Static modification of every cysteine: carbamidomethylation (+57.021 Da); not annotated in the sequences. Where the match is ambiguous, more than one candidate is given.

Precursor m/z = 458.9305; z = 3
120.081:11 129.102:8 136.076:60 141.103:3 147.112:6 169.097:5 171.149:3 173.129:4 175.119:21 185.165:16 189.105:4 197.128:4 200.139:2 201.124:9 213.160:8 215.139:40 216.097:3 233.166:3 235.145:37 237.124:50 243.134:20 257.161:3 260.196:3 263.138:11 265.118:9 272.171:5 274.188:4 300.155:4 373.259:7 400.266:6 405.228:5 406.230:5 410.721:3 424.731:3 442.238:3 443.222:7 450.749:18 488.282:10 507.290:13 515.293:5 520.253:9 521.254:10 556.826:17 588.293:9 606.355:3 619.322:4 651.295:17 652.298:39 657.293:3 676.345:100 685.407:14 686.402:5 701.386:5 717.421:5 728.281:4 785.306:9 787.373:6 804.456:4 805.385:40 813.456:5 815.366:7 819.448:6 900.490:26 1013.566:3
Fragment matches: 175.119 -> y1 +R | 272.171 -> y2 +P | 400.266 -> y3 +K | 515.293 -> y4 +D | 685.407 -> y6 +GL | 813.456 -> y7 +Q | 900.490 -> y8 +S | 450.749 -> y8^2 | 1013.566 -> y9 +I | 507.290 -> y9^2 | 556.826 -> y10^2 +V | 606.355 -> y11^2 +V | 263.138 -> b2 +YV | 442.238 -> y8-NH3^2 | 235.145 -> a2 | 136.076 -> imm. Y
Candidates, best first:
* YVVISQGLDKPR - 99%
Elemental formula: C62H103N17O18
Monoisotopic mass: 1373.7667 Da
Precursor error: +2.2 ppm
Cleavages seen: 10 of 11
Source protein: Prolow-density lipoprotein receptor-related protein 1 (Lrp1, Q91ZX7)
Protein positions: 2001-2012
Organism: Mus musculus
Measured neutral mass: 1373.770 Da

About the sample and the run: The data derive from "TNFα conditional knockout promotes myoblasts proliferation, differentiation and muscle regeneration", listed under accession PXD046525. Sample source (organism): Mus musculus. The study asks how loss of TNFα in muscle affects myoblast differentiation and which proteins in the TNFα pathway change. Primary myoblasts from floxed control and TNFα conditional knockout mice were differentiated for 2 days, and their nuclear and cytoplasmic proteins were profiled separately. Nuclear/cytoplasmic protein kit extraction, sonication, acetone precipitation, trypsin digestion, DTT/IAA; nanoLC (EASY-nLC 1200, 25 cm C18, 90 min gradient) on Orbitrap Exploris 480 with FAIMS (-45/-65 V), DDA top-25 HCD. Proteolysis was carried out with trypsin. Measured on Orbitrap Exploris 480 (HCD).